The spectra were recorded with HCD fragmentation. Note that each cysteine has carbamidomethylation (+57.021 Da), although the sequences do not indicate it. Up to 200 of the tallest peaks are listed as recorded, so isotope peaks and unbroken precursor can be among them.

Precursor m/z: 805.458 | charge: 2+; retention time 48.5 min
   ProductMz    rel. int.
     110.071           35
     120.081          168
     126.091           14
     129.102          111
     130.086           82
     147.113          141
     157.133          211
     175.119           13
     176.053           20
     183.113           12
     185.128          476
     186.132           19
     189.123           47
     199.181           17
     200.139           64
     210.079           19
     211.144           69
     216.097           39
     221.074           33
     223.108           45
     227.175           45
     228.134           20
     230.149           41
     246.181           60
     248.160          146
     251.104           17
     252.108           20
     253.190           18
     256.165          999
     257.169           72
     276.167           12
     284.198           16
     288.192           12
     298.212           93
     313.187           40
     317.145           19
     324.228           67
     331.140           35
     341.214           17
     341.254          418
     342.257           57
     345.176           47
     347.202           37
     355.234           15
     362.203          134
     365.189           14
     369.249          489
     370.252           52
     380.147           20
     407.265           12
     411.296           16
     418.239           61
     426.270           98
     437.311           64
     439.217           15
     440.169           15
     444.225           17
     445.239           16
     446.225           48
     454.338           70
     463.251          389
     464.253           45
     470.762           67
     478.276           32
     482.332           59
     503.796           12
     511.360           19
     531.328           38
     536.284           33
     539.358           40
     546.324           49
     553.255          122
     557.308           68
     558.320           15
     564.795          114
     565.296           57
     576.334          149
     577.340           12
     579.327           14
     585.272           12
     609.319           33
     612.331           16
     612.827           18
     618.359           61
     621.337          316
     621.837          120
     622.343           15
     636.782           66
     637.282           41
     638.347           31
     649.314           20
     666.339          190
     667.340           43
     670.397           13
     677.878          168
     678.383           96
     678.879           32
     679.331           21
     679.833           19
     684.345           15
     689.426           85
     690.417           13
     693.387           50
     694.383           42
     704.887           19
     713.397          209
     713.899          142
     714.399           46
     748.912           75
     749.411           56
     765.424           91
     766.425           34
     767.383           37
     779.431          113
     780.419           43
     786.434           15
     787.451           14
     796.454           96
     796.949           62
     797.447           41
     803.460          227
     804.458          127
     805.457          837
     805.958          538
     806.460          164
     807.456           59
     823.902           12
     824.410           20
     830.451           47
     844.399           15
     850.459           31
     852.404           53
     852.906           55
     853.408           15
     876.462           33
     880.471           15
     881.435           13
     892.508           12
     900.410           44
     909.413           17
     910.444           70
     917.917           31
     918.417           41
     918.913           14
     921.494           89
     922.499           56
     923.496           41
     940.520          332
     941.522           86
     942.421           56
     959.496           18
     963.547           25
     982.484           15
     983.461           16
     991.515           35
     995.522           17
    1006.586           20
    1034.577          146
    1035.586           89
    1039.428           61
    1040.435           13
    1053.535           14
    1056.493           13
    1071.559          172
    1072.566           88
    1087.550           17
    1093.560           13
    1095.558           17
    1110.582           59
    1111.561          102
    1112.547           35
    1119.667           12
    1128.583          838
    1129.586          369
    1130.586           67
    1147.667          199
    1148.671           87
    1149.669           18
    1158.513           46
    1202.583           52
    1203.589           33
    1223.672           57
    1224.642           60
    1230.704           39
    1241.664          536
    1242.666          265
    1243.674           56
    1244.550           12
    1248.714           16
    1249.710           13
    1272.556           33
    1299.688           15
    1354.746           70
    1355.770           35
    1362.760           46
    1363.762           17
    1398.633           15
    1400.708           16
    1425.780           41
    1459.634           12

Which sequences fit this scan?
LAAILGMHNLITNTK
Estimated probability: 0.99

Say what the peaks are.
110.071 immonium H
129.102 y1-H2O
130.086 y1-NH3
147.113 y1
157.133 a2
185.128 b2
186.132 b2 13C
199.181 internal IL-CO
200.139 internal NL-CO
216.097 internal TN
227.175 internal IL
228.134 internal NL
230.149 y2-H2O
248.160 y2
252.108 internal HN
256.165 b3
257.169 b3 13C
284.198 internal ILG
298.212 internal AIL
317.145 internal TNT
341.254 a4
342.257 a4 13C
345.176 y3-NH3
355.234 internal AILG
362.203 y3
369.249 b4
370.252 b4 13C
440.169 internal GMHN
445.239 y4-H2O
446.225 y4-NH3
454.338 a5
463.251 y4
464.253 y4 13C
470.762 y8++
478.276 internal HNLI
482.332 b5
511.360 a6
536.284 y9++
539.358 b6
558.320 y5-H2O
564.795 y10++
565.296 y10++ 13C
576.334 y5
577.340 y5 13C
612.331 y11-H2O++
612.827 y11-NH3++
621.337 y11++
621.837 y11++ 13C
622.343 y11++ 13C2
670.397 b7
677.878 y12++
678.383 y12++ 13C
678.879 y12++ 13C2
704.887 y13-NH3++
713.397 y13++
713.899 y13++ 13C
714.399 y13++ 13C2
748.912 y14++
749.411 y14++ 13C
786.434 y7-NH3
796.454 precursor-H2O++
796.949 precursor-H2O++ 13C
797.447 precursor-H2O++ 13C2
803.460 y7
804.458 y7 13C
805.457 precursor++
805.958 precursor++ 13C
806.460 precursor++ 13C2
921.494 b9
922.499 b9 13C
923.496 b9 13C2
940.520 y8
941.522 y8 13C
1006.586 a10
1034.577 b10
1035.586 b10 13C
1071.559 y9
1072.566 y9 13C
1111.561 y10-NH3
1119.667 a11
1128.583 y10
1129.586 y10 13C
1130.586 y10 13C2
1147.667 b11
1148.671 b11 13C
1149.669 b11 13C2
1224.642 y11-NH3
1230.704 b12-H2O
1241.664 y11
1242.666 y11 13C
1243.674 y11 13C2
1248.714 b12
1249.710 b12 13C
1354.746 y12
1362.760 b13
1363.762 b13 13C
1425.780 y13

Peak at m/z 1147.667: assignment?
m/z 1147.667 corresponds to b11, i.e. the first 11 residues (LAAILGMHNLI), charge 1+.